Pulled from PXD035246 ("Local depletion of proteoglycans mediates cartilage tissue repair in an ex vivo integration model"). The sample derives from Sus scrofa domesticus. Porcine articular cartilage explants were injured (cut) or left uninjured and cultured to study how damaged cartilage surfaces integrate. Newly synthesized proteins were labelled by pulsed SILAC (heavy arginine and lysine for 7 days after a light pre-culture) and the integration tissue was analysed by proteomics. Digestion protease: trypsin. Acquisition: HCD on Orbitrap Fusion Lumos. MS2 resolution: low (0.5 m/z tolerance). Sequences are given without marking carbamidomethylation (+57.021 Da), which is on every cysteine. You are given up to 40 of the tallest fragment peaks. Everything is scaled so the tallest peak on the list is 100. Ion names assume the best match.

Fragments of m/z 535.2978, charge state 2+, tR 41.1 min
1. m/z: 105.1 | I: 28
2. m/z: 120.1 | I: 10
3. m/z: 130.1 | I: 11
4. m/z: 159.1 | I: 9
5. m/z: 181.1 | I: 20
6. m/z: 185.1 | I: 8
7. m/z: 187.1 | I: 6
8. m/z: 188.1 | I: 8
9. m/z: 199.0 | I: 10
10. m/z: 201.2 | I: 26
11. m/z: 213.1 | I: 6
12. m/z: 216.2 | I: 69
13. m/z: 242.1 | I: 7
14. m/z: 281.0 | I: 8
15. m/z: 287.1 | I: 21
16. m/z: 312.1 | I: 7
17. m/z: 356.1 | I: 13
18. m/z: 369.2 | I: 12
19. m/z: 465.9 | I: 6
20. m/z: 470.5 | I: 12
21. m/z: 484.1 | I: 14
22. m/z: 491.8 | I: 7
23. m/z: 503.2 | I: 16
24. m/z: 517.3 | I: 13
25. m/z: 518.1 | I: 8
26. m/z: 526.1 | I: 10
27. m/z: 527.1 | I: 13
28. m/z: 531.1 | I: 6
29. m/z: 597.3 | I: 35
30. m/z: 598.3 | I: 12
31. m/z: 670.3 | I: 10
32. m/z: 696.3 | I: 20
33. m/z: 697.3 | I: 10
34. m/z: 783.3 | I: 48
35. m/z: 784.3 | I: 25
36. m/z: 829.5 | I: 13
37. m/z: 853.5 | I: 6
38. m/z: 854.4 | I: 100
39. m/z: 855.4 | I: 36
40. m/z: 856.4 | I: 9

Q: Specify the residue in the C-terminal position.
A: R (arginine).

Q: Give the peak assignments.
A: 185.1 = y1 +R[Label:13C(6)15N(4)] | 369.2 = y3 +AI | 484.1 = y4 +D | 597.3 = y5 +L | 696.3 = y6 +V | 783.3 = y7 +S | 854.4 = y8 +A | 491.8 = y9^2 +Q | 216.2 = b2 +SQ | 287.1 = b3 +A | 281.0 = y2-NH3 | 199.0 = b2-NH3 | 356.1 = b4-H2O | 188.1 = a2 | 526.1 = p-H2O^2 | 527.1 = p-NH3^2 | 598.3 = y5 iso1 | 697.3 = y6 iso1 | 784.3 = y7 iso1 | 855.4 = y8 iso1

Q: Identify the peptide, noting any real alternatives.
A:
1) SQASVLDAIR[Label:13C(6)15N(4)], probability 99%

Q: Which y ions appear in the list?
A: y1, y3, y4, y5, y6, y7, y8 and y9.

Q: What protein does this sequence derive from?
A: Collagen alpha-3(VI) chain (COL6A3, A0A8D0XST9), residues 1494 to 1503; number of other genes with the same peptide: 96.